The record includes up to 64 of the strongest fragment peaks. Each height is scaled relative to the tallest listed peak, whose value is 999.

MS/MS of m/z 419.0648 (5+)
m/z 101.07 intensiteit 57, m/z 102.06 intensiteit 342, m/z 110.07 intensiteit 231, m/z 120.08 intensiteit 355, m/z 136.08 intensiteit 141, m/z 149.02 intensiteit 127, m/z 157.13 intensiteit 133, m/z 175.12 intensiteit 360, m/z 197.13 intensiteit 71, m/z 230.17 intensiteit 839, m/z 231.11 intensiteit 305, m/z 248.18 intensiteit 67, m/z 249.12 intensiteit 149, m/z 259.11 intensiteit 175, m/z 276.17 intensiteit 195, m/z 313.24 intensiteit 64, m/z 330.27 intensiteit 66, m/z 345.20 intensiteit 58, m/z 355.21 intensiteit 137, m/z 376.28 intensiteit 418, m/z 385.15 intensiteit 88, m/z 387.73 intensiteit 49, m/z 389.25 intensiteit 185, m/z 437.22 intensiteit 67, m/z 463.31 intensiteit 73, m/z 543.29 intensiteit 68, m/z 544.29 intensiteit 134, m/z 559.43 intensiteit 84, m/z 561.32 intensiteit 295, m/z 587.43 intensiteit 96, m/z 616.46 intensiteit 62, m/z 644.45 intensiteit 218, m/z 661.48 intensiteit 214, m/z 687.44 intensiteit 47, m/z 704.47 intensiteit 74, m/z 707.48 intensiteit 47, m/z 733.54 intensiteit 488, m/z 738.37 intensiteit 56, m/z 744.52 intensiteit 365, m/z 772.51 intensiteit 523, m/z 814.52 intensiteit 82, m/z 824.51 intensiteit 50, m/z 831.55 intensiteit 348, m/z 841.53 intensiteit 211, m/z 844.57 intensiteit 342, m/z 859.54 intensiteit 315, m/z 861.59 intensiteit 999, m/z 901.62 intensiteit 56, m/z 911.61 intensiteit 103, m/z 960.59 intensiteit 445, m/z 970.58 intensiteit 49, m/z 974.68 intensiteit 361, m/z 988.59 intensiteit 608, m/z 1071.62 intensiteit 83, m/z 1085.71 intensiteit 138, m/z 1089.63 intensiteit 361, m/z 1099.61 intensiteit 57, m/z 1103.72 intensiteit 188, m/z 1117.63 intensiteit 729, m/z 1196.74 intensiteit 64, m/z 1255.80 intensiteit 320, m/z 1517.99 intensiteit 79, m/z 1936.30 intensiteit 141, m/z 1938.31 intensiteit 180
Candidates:
1) [+229.1629]-K[+229.1629]GQSEEIQK[+229.1629]K[+229.1629] | 99%
Formula: C81[13C]16H167N19[15N]4O26
Theoretical neutral mass: 2090.2871 Da
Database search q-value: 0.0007
From protein: Large ribosomal subunit protein eL24 (RPL24, P83731)
Protein positions: 61-70
Observed mass: 2090.288 Da
Stretches of unproven order: none
Interpreted peaks: y3 at 861.59, cleaved tag at 230.17, b6 at 1117.63, b5 at 988.59, b3 at 772.51, y2 at 733.54, a5 at 960.59, y1 at 376.28, a3 at 744.52, y4 at 974.68, a6 at 1089.63, a4 at 831.55, Imm-E at 102.06, y3-NH3 at 844.57, b4 at 859.54, b2 at 644.45, b4-H2O at 841.53, y5 at 1103.72, y5-H2O at 1085.71, b1 at 587.43, a1 at 559.43, a2 at 616.46, b6-H2O at 1099.61, Imm-Q at 101.07, b5-H2O at 970.58

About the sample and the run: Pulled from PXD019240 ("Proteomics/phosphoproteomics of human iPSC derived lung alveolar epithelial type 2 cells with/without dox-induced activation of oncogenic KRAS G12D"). Sample origin: Homo sapiens. Recorded for this sample: strain: iPSC line with NKX2-1 GFP and SFTPC tdTomato reporters; material: iPSC-derived alveolar epithelial type 2 cells; genotype: doxycycline-inducible KRAS G12D in AAVS1; extract: whole proteome; tmt mix: doxycycline vs vehicle. Protease for the digest: trypsin. The mass spectrometer used for acquisition was Q Exactive HF-X. Processing: isotope clusters collapsed and converted to charge 1; other peaks left as measured.